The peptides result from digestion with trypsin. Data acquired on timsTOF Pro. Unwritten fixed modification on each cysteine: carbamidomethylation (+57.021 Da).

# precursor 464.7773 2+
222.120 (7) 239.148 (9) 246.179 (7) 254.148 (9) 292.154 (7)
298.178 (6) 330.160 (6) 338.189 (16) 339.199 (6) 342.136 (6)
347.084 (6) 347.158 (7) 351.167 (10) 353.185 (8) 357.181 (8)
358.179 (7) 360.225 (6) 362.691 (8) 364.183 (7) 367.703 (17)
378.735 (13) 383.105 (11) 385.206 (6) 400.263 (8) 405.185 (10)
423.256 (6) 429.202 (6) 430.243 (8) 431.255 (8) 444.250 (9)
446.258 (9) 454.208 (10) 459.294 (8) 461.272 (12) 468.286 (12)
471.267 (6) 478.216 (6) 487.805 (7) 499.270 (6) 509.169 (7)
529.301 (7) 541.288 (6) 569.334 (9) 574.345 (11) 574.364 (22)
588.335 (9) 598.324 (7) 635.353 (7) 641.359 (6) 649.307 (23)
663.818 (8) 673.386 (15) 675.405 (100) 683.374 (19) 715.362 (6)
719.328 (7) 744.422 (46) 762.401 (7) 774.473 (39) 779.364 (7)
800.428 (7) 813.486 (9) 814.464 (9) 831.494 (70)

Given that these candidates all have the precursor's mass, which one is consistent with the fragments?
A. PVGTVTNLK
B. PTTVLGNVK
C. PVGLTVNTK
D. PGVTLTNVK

The answer is D. Matches among the b and y ions: 4 for A, 5 for B, 5 for C and 10 for D.

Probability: 0.99
Marked peaks:
m/z 675.41: y6
m/z 831.49: y8
m/z 774.47: y7
m/z 683.37: b7
m/z 378.74: y7-H2O(2+)
m/z 461.27: y4
m/z 468.29: b5
m/z 569.33: b6
m/z 813.49: y8-H2O
m/z 444.25: y4-NH3
m/z 814.46: y8-NH3
m/z 254.15: b3
m/z 246.18: y2
m/z 360.23: y3